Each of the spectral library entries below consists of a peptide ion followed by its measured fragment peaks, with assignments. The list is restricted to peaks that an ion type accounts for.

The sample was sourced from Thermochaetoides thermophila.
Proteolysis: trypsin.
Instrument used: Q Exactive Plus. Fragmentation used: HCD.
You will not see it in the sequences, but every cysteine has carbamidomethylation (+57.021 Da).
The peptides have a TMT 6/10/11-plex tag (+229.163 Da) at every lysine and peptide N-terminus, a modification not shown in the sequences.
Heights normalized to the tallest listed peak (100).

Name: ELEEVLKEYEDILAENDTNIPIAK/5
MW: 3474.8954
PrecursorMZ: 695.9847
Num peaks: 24
102.05 6 imm(E)
136.08 17 imm(Y)
183.15 12 int. IP-CO
201.09 6 int. AE
211.14 6 int. IP
230.17 20 whole tag
329.23 17 y4(2+)
331.12 6 int. NDT
376.27 36 y1
447.31 46 y2
560.39 17 y3
601.34 5 b3
650.40 20 b7(2+)
657.45 91 y4
714.92 24 b8(2+)
730.38 11 b4
796.45 6 b9(2+)
796.95 9 b9(2+)+i
829.45 16 b5
860.97 10 b10(2+)
918.49 100 b11(2+)
975.03 36 b12(2+)
1031.57 20 b13(2+)
1067.09 11 b14(2+)
Confidence: 99%

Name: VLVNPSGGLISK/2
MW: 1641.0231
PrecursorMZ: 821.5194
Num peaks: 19
230.17 89 whole tag
301.24 24 a1
329.24 65 b1
376.27 36 y1
442.32 52 b2
463.31 39 y2
541.39 51 b3
576.39 13 y3
655.43 68 b4
746.49 8 y5
803.51 17 y6
813.00 17 prec-NH3(2+)
890.55 10 y7
953.56 10 b8
987.60 100 y8
1066.65 9 b9
1101.65 42 y9
1200.71 27 y10
1313.80 25 y11
Confidence: 99%

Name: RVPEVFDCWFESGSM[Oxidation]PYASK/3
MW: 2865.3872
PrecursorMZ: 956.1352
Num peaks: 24
120.08 14 imm(F)
136.08 13 imm(Y)
159.09 14 imm(W)
230.17 24 whole tag
376.27 22 y1
386.27 7 b1
397.73 13 y5(2+)
463.31 27 y2
534.34 35 y3
536.80 25 b7(2+)
616.82 14 b8(2+)
697.41 18 y4
709.86 14 b9(2+)
783.39 13 b10(2+)
794.46 100 y5
847.91 26 b11(2+)
919.94 13 b13(2+)
934.80 22 prec-CH4SO(3+)
954.45 10 b14-H2O(2+)
963.45 20 b14(2+)
1021.55 10 y8-CH4SO
1072.60 18 b7
1108.58 10 y9-CH4SO
1237.62 7 y10-CH4SO
Confidence: 99%

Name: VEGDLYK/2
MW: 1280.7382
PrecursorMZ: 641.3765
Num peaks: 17
136.07 3 imm(Y)
230.17 100 whole tag
301.24 19 a1
329.24 28 b1
376.27 31 y1
430.29 5 a2
458.28 29 b2
539.34 21 y2
630.33 62 b4
632.37 5 prec-H2O(2+)
632.87 6 prec-H2O(2+)+i
652.42 48 y3
743.41 23 b5
767.45 5 y4
824.47 27 y5
935.50 7 y6-H2O
953.51 48 y6
Confidence: 99%